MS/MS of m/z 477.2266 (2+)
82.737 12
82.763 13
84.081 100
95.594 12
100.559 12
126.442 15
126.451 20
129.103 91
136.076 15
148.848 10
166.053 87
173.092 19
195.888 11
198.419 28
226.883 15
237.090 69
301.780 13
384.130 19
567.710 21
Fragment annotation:
y(1)	166.053
y(2)	237.090
y(3)	384.130
y(2)-CH4SO	173.092
K-NH3 immonium	84.081
Peptide call: KLQAEM[Oxidation]AM[Oxidation]
Estimated confidence: probable
Also possible: none found
Modified residues: oxidation on M6 and oxidation on M8 | Elemental formula: C38H68N10O14S2 | Calculated mass: 952.4358 Da | Bonds covered: 3 of 7 | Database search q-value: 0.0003

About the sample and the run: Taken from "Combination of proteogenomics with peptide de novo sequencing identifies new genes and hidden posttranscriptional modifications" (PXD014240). The sample material stems from Sordaria macrospora. Conditions of this sample: strain: R19027 (wild type); genotype: wild type; genome: PRJNA391581; material: mycelium; time: 7 days; medium: BMM liquid medium; method: trypsin digestion, pH 8. Protein cleavage by trypsin.